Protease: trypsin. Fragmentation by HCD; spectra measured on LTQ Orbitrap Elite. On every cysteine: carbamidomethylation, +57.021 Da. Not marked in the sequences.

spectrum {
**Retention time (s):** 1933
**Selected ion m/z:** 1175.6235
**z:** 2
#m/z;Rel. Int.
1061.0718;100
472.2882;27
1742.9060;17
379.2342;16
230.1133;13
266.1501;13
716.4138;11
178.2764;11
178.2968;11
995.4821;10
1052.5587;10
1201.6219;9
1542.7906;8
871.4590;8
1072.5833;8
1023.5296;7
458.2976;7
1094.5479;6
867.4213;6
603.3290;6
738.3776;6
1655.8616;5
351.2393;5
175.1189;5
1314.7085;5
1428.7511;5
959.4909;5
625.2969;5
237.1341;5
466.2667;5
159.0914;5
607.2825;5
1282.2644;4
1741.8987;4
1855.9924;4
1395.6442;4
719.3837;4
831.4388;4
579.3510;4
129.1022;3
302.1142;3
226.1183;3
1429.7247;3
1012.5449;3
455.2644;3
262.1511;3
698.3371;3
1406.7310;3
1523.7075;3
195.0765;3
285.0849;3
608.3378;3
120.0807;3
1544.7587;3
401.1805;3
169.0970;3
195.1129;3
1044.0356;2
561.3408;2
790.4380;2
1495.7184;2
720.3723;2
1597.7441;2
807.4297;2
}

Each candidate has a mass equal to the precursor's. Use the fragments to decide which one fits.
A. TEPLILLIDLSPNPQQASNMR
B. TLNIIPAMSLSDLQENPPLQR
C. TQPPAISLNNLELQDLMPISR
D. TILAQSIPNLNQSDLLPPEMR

(C)
How many b and y ions does each candidate match? 1 for A, 1 for B, 18 for C and 1 for D.

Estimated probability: 0.99
Assignments:
m/z 169.0970: int(PA)
m/z 175.1189: y1+
m/z 195.1129: int(PP)
m/z 226.1183: int(QP)
m/z 230.1133: b2+
m/z 262.1511: y2+
m/z 266.1501: int(PPA)
m/z 379.2342: int(PPAI)
m/z 455.2644: y4-NH3+
m/z 466.2667: int(PPAIS)
m/z 472.2882: y4+
m/z 579.3510: int(PPAISL)
m/z 603.3290: y5+
m/z 608.3378: b6+
m/z 716.4138: y6+
m/z 790.4380: b8-H2O+
m/z 831.4388: y7+
m/z 959.4909: y8+
m/z 1012.5449: y18++
m/z 1052.5587: y19-NH3++
m/z 1061.0718: y19++
m/z 1072.5833: y9+
m/z 1201.6219: y10+
m/z 1314.7085: y11+
m/z 1428.7511: y12+
m/z 1542.7906: y13+
m/z 1742.9060: y15+
m/z 1855.9924: y16+